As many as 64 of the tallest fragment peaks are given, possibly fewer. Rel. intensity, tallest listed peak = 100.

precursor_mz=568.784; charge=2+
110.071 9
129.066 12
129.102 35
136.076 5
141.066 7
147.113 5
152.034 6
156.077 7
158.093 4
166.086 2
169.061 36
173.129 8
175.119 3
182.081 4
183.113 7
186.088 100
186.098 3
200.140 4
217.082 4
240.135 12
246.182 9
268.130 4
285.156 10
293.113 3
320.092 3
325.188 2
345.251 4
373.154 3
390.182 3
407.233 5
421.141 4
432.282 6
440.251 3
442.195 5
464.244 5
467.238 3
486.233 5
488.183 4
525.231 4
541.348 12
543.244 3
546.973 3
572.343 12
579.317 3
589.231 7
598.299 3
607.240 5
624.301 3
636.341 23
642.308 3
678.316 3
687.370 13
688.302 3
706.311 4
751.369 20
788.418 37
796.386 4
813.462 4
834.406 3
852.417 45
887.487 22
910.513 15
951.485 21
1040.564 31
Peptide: GQVTDGM(+15.99)SVVK (secure, 99%)
Monoisotopic mass: 1135.5543 Da | Matched intensity: 65% | Cleavages seen: 9 of 10 | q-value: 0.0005 | Peptide ends: one end was not made by the enzyme
Peak annotations:
110.071 9 ?
129.066 12 ?
129.102 35 y1-H2O
136.076 5 ?
141.066 7 ?
147.113 5 y1
152.034 6 ?
156.077 7 ?
158.093 4 a2
166.086 2 ?
169.061 36 b2-NH3
173.129 8 ?
175.119 3 ?
182.081 4 ?
183.113 7 ?
186.088 100 b2
186.098 3 ?
200.140 4 ?
217.082 4 TD internal
240.135 12 ?
246.182 9 y2
268.130 4 b3-NH3
285.156 10 b3
293.113 3 ?
320.092 3 DGM(+15.99) internal
325.188 2 ?
345.251 4 y3
373.154 3 ?
390.182 3 ?
407.233 5 ?
421.141 4 TDGM(+15.99) internal
432.282 6 y4
440.251 3 ?
442.195 5 ?
464.244 5 ?
467.238 3 y9-H2O^2
486.233 5 ?
488.183 4 ?
525.231 4 ?
541.348 12 ?
543.244 3 ?
546.973 3 ?
572.343 12 y6-CH4SO
579.317 3 y5
589.231 7 ?
598.299 3 ?
607.240 5 ?
624.301 3 ?
636.341 23 y6
642.308 3 ?
678.316 3 ?
687.370 13 y7-CH4SO
688.302 3 ?
706.311 4 ?
751.369 20 y7
788.418 37 y8-CH4SO
796.386 4 ?
813.462 4 ?
834.406 3 y8-H2O
852.417 45 y8
887.487 22 y9-CH4SO
910.513 15 ?
951.485 21 y9
1040.564 31 ?

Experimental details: In terms of species, the sample is from Caenorhabditis elegans. Recorded for this sample: strain: syp-4::ha(ie29); gfp::cosa-1(meIs8); genotype: HA-tagged SYP-4, GFP-tagged COSA-1; material: meiotic nuclei from germline; time: young adult (48 hours after L1); medium: peptone-enriched nematode growth medium with E. coli OP50; treatment: bait: anti-HA antibody (SYP-4::HA); extract: anti-HA immunoprecipitation, in-gel digestion. The digestion used chymotrypsin.